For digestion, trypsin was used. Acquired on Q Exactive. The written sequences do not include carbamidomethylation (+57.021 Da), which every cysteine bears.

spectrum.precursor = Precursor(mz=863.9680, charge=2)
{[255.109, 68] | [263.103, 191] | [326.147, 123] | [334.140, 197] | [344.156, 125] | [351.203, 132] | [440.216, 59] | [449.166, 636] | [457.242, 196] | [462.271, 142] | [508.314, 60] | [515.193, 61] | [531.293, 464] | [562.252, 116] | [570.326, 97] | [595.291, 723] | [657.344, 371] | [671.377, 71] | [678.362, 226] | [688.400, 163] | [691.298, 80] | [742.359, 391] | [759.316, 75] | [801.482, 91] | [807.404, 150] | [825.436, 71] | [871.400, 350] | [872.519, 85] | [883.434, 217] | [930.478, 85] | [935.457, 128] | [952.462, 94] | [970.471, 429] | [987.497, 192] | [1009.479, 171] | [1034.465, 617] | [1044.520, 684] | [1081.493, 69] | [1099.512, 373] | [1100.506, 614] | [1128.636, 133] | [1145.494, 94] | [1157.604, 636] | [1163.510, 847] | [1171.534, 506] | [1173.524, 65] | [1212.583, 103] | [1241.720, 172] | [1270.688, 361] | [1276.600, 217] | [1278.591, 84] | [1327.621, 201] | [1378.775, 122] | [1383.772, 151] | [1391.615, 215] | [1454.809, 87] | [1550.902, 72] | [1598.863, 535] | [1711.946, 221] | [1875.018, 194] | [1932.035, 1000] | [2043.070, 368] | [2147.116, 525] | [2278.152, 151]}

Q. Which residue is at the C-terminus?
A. Lysine, symbol K.

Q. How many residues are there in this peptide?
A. 17 residues.

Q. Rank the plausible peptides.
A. NASALIIGGGMAYTFLK - 0.99

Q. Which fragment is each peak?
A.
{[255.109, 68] b3-H2O | [263.103, 191] unassigned | [326.147, 123] b4-H2O | [334.140, 197] unassigned | [344.156, 125] b4 | [351.203, 132] unassigned | [440.216, 59] b5-NH3 | [449.166, 636] unassigned | [457.242, 196] b5 | [462.271, 142] unassigned | [508.314, 60] y4 | [515.193, 61] unassigned | [531.293, 464] unassigned | [562.252, 116] unassigned | [570.326, 97] b6 | [595.291, 723] unassigned | [657.344, 371] unassigned | [671.377, 71] y5 | [678.362, 226] unassigned | [688.400, 163] unassigned | [691.298, 80] unassigned | [742.359, 391] unassigned | [759.316, 75] unassigned | [801.482, 91] unassigned | [807.404, 150] unassigned | [825.436, 71] unassigned | [871.400, 350] unassigned | [872.519, 85] unassigned | [883.434, 217] unassigned | [930.478, 85] y8 | [935.457, 128] unassigned | [952.462, 94] unassigned | [970.471, 429] y9-NH3 | [987.497, 192] y9 | [1009.479, 171] unassigned | [1034.465, 617] unassigned | [1044.520, 684] y10 | [1081.493, 69] unassigned | [1099.512, 373] unassigned | [1100.506, 614] unassigned | [1128.636, 133] unassigned | [1145.494, 94] unassigned | [1157.604, 636] y11 | [1163.510, 847] unassigned | [1171.534, 506] unassigned | [1173.524, 65] unassigned | [1212.583, 103] unassigned | [1241.720, 172] unassigned | [1270.688, 361] y12 | [1276.600, 217] unassigned | [1278.591, 84] unassigned | [1327.621, 201] unassigned | [1378.775, 122] unassigned | [1383.772, 151] y13 | [1391.615, 215] unassigned | [1454.809, 87] y14 | [1550.902, 72] unassigned | [1598.863, 535] unassigned | [1711.946, 221] unassigned | [1875.018, 194] unassigned | [1932.035, 1000] unassigned | [2043.070, 368] unassigned | [2147.116, 525] unassigned | [2278.152, 151] unassigned}
Probable co-eluting peptide: DAFDIEYEFPM[Oxidation]GFK (2+), giving b3 (334.14) | y3 (351.20) | b4 (449.17) | b5 (562.25) | y5 (595.29) | b6 (691.30) | y6 (742.36) | y7 (871.40) | y8 (1034.47) | y9 (1163.51) | y10 (1276.60) | y11 (1391.62)